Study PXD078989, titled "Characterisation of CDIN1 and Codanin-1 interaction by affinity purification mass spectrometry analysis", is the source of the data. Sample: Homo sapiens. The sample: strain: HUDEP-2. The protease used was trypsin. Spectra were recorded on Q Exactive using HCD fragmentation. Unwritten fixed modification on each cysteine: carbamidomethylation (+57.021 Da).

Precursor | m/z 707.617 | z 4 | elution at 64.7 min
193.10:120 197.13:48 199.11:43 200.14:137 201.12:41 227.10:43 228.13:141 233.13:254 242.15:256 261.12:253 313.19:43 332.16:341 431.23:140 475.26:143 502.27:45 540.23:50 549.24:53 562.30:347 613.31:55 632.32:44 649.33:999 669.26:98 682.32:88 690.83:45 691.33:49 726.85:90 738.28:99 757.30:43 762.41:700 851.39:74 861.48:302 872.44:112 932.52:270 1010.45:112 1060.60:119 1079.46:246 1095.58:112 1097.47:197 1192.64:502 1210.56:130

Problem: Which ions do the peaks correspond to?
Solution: 475.26 = y4+, 562.30 = y5+, 649.33 = y6+, 762.41 = y7+, 861.48 = y8+, 932.52 = y9+, 1095.58 = y10+, 1192.64 = y11+, 228.13 = b2+, 332.16 = b6++, 1010.45 = b9+, 1097.47 = b10+, 549.24 = b10++, 1210.56 = b11+, 690.83 = b13++, 1079.46 = b10-H2O+, 540.23 = b10-H2O++, 682.32 = b13-NH3++, 200.14 = a2+, 201.12 = internal SI, 233.13 = internal PY-CO, 242.15 = internal LGA, 261.12 = internal PY, 313.19 = internal GALA, 431.23 = internal PYAV, 669.26 = internal PHSTMD, 691.33 = b13++ isotope

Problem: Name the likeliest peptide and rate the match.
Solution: NLNPHSTMDSILGALAPYAVLSSSNVR (firm, 99%)

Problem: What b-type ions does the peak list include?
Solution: b2, b6, b9, b10, b11 and b13.

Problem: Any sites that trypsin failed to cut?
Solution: No, none.

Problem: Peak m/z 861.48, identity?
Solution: The ion observed at m/z 861.48 is y8+. It represents the last 8 residues (VLSSSNVR), charge 1+.